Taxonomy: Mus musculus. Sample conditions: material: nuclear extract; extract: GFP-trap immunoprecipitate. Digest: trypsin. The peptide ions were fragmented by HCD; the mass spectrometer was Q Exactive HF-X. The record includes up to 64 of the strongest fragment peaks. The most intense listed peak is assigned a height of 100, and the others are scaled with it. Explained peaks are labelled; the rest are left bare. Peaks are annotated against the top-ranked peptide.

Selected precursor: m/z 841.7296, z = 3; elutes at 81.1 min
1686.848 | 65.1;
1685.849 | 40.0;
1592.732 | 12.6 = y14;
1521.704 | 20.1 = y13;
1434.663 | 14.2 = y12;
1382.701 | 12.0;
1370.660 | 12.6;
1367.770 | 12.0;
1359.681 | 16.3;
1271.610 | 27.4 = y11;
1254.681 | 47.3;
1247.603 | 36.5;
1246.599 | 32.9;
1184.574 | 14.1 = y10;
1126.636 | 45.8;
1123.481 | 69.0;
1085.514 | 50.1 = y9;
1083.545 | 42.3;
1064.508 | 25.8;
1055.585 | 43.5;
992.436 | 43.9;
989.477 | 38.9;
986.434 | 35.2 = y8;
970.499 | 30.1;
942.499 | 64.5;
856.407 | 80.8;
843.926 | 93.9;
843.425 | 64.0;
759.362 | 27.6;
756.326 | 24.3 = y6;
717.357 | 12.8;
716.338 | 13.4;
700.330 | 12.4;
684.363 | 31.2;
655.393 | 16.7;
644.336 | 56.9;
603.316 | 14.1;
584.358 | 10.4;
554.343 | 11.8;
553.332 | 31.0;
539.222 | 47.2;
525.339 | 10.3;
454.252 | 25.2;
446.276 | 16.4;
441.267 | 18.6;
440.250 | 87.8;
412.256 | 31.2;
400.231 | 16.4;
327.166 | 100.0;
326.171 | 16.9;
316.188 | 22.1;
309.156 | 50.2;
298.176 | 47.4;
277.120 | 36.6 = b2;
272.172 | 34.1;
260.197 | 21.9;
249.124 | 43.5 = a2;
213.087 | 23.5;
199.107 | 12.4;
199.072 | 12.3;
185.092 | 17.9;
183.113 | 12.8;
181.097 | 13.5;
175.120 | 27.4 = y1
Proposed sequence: EFLSEPDLASYSVVMVDEAHER (90%)
Modifications: none
Precursor mass error: +1.4 ppm
Intensity explained: 15%
Residues whose order the peaks leave open: E1-F2, L3-L8, M15-V16, D17-E21
Apparently also in the isolation window: TTLIQALTGEAALQPR/2 at m/z 841.98, with y2 272.17, b3 316.19, y3 400.23, y6 655.39, y9 942.50, y10 1055.59, y12 1254.68, y13 1367.77